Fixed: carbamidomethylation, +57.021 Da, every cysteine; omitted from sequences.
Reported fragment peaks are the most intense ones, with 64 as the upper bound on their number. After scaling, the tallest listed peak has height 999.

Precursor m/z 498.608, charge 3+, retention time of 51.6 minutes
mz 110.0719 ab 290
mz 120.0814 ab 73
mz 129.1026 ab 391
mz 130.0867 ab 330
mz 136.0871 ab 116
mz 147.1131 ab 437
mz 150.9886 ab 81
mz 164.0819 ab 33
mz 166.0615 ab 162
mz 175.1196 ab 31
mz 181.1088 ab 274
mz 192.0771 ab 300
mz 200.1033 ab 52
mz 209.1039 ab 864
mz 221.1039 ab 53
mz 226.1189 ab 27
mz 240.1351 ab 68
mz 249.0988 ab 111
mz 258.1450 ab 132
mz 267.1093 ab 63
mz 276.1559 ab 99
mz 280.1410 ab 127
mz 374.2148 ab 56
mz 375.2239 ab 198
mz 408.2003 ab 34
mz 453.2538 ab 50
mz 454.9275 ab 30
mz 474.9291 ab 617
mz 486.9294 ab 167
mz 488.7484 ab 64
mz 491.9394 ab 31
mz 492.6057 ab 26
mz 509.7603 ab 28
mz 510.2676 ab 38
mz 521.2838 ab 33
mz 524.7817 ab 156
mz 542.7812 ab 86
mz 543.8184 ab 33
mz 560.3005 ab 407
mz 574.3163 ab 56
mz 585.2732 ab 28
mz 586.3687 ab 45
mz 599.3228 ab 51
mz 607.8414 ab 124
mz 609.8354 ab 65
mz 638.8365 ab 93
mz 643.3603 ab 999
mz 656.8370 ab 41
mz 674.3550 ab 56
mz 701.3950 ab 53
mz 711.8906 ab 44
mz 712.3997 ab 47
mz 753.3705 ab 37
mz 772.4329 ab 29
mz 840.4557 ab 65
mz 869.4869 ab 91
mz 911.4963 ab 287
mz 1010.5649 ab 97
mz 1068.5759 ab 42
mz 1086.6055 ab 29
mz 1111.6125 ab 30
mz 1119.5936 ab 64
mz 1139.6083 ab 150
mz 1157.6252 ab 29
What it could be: {"AHAQLVREVDVEK": "99%"}
PTMs: none | Formula: C64H108N20O21 | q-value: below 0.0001 | From protein: Guanine nucleotide-binding protein G(q) subunit alpha (Gnaq, P21279) | Taxon: Mus musculus | Observed mass: 1492.802 Da | Residues whose order the peaks leave open: V6-E8, V9-D10
Fragment annotation: 643.3603 is y11²⁺, 209.1039 is b2, 474.9291 is y12³⁺, 147.1131 is y1, 560.3005 is b10²⁺, 129.1026 is y1-H2O, 130.0867 is y1-NH3, 110.0719 is imm(H), 181.1088 is a2, 375.2239 is y3, 258.1450 is y2-H2O, 280.1410 is b3, 607.8414 is y10²⁺, 276.1559 is y2, 609.8354 is b11²⁺, 1119.5936 is b10, 674.3550 is b12²⁺, 200.1033 is internal-AQ, 599.3228 is y10-NH3²⁺, 453.2538 is b8²⁺, 711.8906 is y12²⁺, 408.2003 is b4, 521.2838 is b5, 492.6057 is precursor-H2O³⁺
Likely co-fragmented peptide: EHINKPADVIQAR [z=3] - 175.1196 is y1, 267.1093 is b2, 374.2148 is y3, 586.3687 is y5, 701.3950 is y6, 772.4329 is y7, 869.4869 is y8

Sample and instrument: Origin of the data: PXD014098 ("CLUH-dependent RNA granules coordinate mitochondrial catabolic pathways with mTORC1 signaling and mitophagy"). The sample comes from Mus musculus. Experimental condition: material: primary hepatocytes; genotype: liver-specific Cluh knockout. Digestion enzyme: trypsin. Measured on Q Exactive (HCD).